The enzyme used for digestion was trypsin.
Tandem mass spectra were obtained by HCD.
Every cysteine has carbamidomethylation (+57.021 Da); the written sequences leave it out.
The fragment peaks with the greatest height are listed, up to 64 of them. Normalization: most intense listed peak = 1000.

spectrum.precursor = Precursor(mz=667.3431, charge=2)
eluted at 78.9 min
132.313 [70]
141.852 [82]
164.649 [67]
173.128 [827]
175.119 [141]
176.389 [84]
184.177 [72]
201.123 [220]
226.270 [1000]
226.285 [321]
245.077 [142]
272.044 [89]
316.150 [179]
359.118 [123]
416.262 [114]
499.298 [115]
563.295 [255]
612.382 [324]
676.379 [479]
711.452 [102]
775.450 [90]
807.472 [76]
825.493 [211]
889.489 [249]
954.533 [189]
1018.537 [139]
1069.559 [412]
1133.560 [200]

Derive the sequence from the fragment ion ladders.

Charge 2+ and m/z 667.3431 put the neutral mass of the precursor at 1332.672 Da.

Series: y; read from: C-terminus; start: water plus a proton (19.018):
y1 175.119: +156.101 = R
y3 416.262: +241.143 = a gap that could be L/I + Q
y4 563.295: +147.033 = M(+15.99)
y5 676.379: +113.084 = L/I
y6 775.450: +99.071 = V
y7 889.489: +114.039 = N
y8 1018.537: +129.048 = E
y9 1133.560: +115.023 = D
End of the y ladder to MH+: 200.12 = a gap that could be L/I + S, or T + V

We read the b series from the N-terminus, starting from a proton (1.007):
b2 201.123: +200.116 = a gap that could be L/I + S, or T + V
b3 316.150: +115.027 = D

Together the steps give <gap 200.116>DENVLM[Oxidation]<gap 241.143>R, with each open stretch written as its mass. Read L as L or I.

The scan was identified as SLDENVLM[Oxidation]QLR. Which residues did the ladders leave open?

Gap 200.116 -> SL (200.116)
Gap 241.143 -> QL (241.143)
Whole peptide: calculated 1332.671 Da, measured 1332.672.

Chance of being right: 99%
Peak assignments: a2 at 173.128, y1 at 175.119, b2 at 201.123, int DE at 245.077, b3 at 316.150, int DEN at 359.118, y3 at 416.262, y4-CH4SO at 499.298, y4 at 563.295, y5-CH4SO at 612.382, y5 at 676.379, y6-CH4SO at 711.452, y6 at 775.450, y7-CH4SO at 825.493, y7 at 889.489, y8-CH4SO at 954.533, y8 at 1018.537, y9-CH4SO at 1069.559, y9 at 1133.560